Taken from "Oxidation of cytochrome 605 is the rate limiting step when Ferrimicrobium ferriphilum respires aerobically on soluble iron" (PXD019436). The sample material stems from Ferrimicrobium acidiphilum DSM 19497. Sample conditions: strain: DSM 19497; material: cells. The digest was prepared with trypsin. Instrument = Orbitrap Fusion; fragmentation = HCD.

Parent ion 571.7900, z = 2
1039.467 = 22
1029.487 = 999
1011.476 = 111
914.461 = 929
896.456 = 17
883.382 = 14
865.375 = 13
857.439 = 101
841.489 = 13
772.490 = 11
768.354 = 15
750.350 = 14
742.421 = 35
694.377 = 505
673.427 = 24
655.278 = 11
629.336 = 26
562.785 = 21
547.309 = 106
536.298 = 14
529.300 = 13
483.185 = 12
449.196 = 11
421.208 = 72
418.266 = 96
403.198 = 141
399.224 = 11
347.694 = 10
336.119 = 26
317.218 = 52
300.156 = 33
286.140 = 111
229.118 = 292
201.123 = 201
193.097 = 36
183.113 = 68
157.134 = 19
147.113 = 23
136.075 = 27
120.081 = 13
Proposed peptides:
1) IDGYFETGLK (99%)
PTMs: none | Elemental formula: C53H79N11O17 | Monoisotopic mass: 1141.5655 Da | Share of listed intensity explained: 87% | Backbone bonds with an ion: 9 of 9 | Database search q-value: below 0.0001 | Protein match: Inositol-1-monophosphatase (suhB2, A0A0D8FYG9) | Position in protein: 219-228 | Order taken from the database: none
What each peak is: 120.081 immonium F; 136.075 immonium Y; 147.113 y1; 201.123 a2; 229.118 b2; 286.140 b3; 317.218 y3; 336.119 internal DGY; 347.694 y6^2; 418.266 y4; 483.185 internal DGYF; 529.300 y5-H2O; 547.309 y5; 562.785 parent-H2O^2; 694.377 y6; 857.439 y7; 865.375 b8-H2O; 883.382 b8; 896.456 y8-H2O; 914.461 y8; 1011.476 y9-H2O; 1029.487 y9